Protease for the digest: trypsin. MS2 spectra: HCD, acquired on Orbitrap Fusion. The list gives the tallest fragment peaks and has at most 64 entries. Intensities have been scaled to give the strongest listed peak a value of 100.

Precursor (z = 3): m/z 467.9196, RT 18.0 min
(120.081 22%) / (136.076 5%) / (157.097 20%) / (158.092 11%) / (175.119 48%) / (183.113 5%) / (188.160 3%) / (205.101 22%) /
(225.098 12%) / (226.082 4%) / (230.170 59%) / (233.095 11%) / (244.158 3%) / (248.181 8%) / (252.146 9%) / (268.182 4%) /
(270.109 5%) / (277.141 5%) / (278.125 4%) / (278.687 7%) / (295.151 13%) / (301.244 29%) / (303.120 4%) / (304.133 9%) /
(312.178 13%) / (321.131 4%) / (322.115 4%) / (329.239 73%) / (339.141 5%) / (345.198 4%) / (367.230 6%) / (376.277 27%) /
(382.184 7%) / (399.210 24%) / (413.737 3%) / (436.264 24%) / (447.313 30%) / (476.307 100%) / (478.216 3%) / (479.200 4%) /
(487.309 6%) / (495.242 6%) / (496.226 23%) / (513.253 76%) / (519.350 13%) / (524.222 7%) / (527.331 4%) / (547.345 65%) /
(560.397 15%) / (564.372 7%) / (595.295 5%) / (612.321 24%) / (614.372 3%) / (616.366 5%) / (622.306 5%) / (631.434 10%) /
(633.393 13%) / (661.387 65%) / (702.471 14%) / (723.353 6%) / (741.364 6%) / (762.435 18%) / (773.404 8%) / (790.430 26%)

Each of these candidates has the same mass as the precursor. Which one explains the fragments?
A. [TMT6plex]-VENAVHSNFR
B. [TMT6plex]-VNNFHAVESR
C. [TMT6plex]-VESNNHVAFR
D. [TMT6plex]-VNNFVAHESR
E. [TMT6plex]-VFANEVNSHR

The answer is E, [TMT6plex]-VFANEVNSHR. Matched b and y fragment ions: 2 for A, 2 for B, 3 for C, 2 for D and 11 for E.

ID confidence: very high, 99%
Peak labels: 120.08 (Imm-F), 158.09 (y1-NH3), 175.12 (y1), 225.10 (internal SH), 230.17 (whole tag), 295.15 (y2-NH3), 301.24 (a1), 312.18 (y2), 321.13 (internal NSH-H2O), 329.24 (b1), 339.14 (internal NSH), 382.18 (y3-NH3), 399.21 (y3), 476.31 (b2), 495.24 (y4-H2O), 496.23 (y4-NH3), 513.25 (y4), 519.35 (a3), 547.35 (b3), 595.30 (y5-NH3), 612.32 (y5), 633.39 (a4), 661.39 (b4), 723.35 (y6-H2O), 741.36 (y6), 762.44 (a5), 773.40 (b5-NH3), 790.43 (b5)